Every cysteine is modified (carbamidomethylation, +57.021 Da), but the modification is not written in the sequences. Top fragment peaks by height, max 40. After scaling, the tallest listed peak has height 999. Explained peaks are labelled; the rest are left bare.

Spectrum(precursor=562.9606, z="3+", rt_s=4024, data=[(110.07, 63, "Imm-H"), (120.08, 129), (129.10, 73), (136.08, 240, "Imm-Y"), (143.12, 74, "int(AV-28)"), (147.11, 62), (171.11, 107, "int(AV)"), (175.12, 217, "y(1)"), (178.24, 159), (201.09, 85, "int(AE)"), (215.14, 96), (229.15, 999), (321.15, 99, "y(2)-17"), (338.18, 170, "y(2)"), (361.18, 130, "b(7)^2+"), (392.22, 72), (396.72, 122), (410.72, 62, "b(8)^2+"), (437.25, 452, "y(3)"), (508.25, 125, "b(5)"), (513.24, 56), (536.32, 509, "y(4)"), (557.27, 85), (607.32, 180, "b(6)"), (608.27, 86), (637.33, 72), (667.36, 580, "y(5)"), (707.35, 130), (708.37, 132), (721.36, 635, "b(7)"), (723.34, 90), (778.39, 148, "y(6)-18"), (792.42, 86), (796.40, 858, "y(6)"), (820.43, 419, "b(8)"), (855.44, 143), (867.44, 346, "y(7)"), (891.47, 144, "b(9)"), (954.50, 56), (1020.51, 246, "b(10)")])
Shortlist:
  IADHAVNVAEMVVYR (prob. 99%)
Modifications: none
Calculated mass: 1685.8559 Da
Mass error: +2.4 ppm
Matched intensity: 69%
Cleavages seen: 10 of 14
Precursor neutral mass: 1685.860 Da

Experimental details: The sample was obtained from Moorella thermoacetica ATCC 39073. The protein sample was treated with trypsin for digestion. Which instrument and fragmentation? Orbitrap Fusion Lumos and HCD.